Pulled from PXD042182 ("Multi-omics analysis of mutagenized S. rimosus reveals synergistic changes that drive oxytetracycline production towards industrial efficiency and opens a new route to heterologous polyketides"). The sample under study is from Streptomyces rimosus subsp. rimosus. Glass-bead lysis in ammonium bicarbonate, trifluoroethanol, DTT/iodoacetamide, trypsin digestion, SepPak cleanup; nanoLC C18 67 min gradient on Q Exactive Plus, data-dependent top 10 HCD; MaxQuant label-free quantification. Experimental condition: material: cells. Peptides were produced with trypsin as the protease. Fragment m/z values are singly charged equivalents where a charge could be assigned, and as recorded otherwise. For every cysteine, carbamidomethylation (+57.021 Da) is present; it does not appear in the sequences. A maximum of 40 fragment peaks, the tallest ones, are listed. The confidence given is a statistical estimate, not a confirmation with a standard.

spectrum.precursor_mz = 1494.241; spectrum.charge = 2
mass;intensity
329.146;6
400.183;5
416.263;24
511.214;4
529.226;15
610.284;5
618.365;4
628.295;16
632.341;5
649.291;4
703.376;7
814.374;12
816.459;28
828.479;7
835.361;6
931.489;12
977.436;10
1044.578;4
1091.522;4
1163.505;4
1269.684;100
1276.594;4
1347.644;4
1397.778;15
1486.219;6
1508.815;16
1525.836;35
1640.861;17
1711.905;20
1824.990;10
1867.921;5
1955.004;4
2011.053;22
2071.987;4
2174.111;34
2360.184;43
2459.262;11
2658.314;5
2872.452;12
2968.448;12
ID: DGGVAEVWYGELADQKPQIDLATDAVAR (confidence 0.99)
Modified residues: none
Chemical formula: C131H203N35O45
Theoretical neutral mass: 2986.4672 Da
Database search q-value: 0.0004
Protein's organism: Streptomyces rimosus
Observed mass: 2986.467 Da
What each peak is: {"y12": 1269.684, "y21": 2360.184, "y14": 1525.836, "y20": 2174.111, "y8": 816.459, "y4": 416.263, "y19": 2011.053, "y16": 1711.905, "y15": 1640.861, "b7": 628.295, "y14-NH3": 1508.815, "b6": 529.226, "y13": 1397.778, "y27": 2872.452, "b8": 814.374, "y9": 931.489, "y22": 2459.262, "b9": 977.436, "y17": 1824.990, "y7": 703.376, "b4": 329.146, "y6": 632.341, "b5": 400.183, "b7-H2O": 610.284, "b6-H2O": 511.214, "b12": 1276.594, "b11": 1163.505, "y10": 1044.578}